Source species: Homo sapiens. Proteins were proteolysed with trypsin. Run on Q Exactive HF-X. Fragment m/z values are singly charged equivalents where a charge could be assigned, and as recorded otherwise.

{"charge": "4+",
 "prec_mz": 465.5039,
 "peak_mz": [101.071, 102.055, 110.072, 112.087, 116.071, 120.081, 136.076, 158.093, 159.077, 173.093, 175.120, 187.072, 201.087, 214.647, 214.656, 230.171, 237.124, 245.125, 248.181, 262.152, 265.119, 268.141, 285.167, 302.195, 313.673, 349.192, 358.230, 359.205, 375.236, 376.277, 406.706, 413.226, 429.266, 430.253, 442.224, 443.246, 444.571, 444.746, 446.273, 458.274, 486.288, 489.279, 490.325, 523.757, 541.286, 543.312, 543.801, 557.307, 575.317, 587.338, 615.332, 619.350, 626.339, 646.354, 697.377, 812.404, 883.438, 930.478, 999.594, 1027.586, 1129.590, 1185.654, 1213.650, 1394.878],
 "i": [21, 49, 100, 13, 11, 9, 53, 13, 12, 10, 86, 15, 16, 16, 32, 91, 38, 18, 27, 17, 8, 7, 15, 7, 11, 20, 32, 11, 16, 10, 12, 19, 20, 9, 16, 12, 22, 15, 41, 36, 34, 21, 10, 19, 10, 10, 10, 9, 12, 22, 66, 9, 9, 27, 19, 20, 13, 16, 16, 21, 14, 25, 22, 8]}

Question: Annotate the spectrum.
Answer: y1 +R = 175.120 | y2 +S = 262.152 | y3 +L = 375.236 | y4 +A = 446.273 | y5 +E = 575.317 | y6 +A = 646.354 | b2 +RQ = 285.167 | b3 +Q = 413.226 | b4 +Q = 541.286 | b6 +EK[TMT6plex] = 1027.586 | b8 +GE = 1213.650 | y1-17 = 158.093 | y2-17 = 245.125 | y5-18 = 557.307 | b2-17 = 268.141 | a6 = 999.594 | a8 = 1185.654 | immonium Q = 101.071 | immonium E = 102.055 | immonium R-17 = 112.087 | intact tag = 230.171

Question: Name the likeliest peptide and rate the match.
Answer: RQQQEK[TMT6plex]GEAEALSR
Probability: 0.99

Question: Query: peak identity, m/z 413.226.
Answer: That peak, m/z 413.226, is b3: the first 3 residues (RQQ), charge 1+.

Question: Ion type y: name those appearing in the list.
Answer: y1, y2, y3, y4, y5 and y6.

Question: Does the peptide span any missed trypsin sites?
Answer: Total missed: 2 (after R1 and K6).